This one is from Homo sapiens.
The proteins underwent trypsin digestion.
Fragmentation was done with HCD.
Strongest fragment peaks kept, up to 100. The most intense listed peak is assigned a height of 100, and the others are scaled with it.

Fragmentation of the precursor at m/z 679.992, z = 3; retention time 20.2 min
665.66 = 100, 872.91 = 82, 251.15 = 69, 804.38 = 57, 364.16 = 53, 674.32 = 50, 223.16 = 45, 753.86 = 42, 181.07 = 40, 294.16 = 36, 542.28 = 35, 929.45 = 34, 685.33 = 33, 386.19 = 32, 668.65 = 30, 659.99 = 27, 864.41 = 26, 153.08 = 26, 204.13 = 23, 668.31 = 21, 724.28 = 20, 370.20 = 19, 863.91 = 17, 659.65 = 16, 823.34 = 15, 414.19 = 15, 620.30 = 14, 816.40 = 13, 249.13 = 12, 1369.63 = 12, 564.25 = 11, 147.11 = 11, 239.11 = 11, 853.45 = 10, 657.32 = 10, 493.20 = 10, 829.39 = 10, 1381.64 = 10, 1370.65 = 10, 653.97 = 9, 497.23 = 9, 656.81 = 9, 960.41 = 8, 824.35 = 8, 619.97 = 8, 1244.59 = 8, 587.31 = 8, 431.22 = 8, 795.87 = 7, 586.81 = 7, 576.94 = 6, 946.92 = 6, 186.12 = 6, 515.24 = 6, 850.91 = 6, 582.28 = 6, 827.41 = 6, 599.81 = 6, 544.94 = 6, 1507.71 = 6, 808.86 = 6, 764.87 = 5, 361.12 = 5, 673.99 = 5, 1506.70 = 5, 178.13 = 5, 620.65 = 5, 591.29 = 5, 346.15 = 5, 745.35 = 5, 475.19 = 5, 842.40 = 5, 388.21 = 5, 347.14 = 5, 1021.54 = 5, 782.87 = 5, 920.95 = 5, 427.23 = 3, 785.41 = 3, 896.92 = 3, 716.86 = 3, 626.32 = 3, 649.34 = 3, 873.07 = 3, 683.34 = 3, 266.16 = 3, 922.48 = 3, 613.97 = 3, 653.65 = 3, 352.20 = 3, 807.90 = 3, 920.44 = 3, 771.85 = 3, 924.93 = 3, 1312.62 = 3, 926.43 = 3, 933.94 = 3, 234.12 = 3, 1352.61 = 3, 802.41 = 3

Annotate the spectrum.
mz,ion
147.11,y1
153.08,a1
181.07,b1
186.12,y2-H2O
204.13,y2
223.16,internal LH-CO
239.11,internal HT
251.15,internal LH
266.16,a2
294.16,b2
346.15,y3-H2O
347.14,y3-NH3
352.20,internal LHT
361.12,internal C[+57.0215]AE
364.16,y3
431.22,b3
475.19,y4-H2O
493.20,y4
564.25,y5
599.81,b10-NH3++
619.97,y16+++
620.30,y16+++ isotope
649.34,b11-NH3++
656.81,y11++
673.99,precursor-H2O+++
674.32,precursor-NH3+++
685.33,y12++
724.28,y6
745.35,y13-NH3++
753.86,y13++
764.87,b13-NH3++
795.87,y14-NH3++
804.38,y14++
823.34,y7
829.39,b14-NH3++
863.91,y15-H2O++
864.41,y15-H2O++ isotope
872.91,y15++
920.44,y16-H2O++
920.95,y16-NH3++
929.45,y16++
960.41,y8
1312.62,y11
1352.61,y12-NH3
1506.70,y13
1507.71,y13 isotope

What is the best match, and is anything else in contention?
[+43.0058]-HLHTHGPRVHVC[+57.0215]AEC[+57.0215]GK (confidence 99%)